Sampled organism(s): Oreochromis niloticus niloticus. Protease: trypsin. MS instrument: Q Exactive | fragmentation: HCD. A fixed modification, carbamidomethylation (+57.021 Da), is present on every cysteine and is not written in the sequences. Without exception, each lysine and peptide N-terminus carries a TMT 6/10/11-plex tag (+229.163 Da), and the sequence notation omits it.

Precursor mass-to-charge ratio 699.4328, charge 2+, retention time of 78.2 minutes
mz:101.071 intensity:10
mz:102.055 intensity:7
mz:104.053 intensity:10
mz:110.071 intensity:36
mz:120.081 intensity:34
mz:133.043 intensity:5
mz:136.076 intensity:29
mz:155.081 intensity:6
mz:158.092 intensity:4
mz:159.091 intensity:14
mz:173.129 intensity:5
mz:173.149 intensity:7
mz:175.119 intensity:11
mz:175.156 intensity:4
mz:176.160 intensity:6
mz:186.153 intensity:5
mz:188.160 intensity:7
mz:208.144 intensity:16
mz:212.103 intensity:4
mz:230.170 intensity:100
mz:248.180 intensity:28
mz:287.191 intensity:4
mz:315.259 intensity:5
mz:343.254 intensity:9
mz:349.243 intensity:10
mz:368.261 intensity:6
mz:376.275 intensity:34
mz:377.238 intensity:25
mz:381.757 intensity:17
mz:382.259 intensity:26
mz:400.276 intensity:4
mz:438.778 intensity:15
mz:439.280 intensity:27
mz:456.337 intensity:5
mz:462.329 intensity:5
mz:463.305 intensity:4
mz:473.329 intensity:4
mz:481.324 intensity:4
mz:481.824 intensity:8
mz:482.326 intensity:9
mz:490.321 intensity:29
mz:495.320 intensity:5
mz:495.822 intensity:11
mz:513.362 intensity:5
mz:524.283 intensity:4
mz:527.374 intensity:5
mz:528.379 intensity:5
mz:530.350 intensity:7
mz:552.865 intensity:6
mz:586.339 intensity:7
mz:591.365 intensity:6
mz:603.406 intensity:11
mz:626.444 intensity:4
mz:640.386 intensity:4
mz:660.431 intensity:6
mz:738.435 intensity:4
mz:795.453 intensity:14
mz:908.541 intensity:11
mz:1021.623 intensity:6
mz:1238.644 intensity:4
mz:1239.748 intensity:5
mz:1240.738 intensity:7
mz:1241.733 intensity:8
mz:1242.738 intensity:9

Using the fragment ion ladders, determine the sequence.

Precursor (2+) at m/z 699.4328: neutral mass 1396.851 Da.

y-ion series, C-terminus onward, starting at 19.018 (water plus a proton):
y1 376.275: +357.257 = K(+229.16)
y3 591.365: +215.090 = tentatively N + T, or Q + S, order unknown
y4 738.435: +147.070 = F
y5 795.453: +57.018 = G
y7 1021.623: +226.170 = maybe L/I + L/I
Whole peptide (MH+) minus the last y ion: 376.24 = F with the terminal +229.16

Here is the b series, read from the N-terminus and starting from a proton (1.007):
b1 377.238: +376.231 = F with the terminal +229.16
b2 490.321: +113.083 = L/I
b3 603.406: +113.085 = L/I
b4 660.431: +57.025 = G
b6 908.541: +248.110 = tentatively F + T, order unknown
How far from the last b ion to MH+ minus water? 471.31 = tentatively K(+229.16) + N, order unknown

Joining the ladders at b 908.541 and y 591.365: 101.04 = T
Joining the ladders at b 908.541 and y 376.275: 114.05 = N

The spectrum matches FLLGFTNK, whose calculated mass is 1396.848 Da. The masses do not tell L from I, so that choice is not read from the ladders.

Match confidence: very high, 99%
Matched peaks:
- y1 +K, 376.275
- y3 +TN, 591.365
- y4 +F, 738.435
- y5 +G, 795.453
- y7 +LL, 1021.623
- b1 +F, 377.238
- b2 +L, 490.321
- b3 +L, 603.406
- b4 +G, 660.431
- b6 +FT, 908.541
- a1, 349.243
- a2, 462.329
- immonium F, 120.081
- cleaved tag, 230.170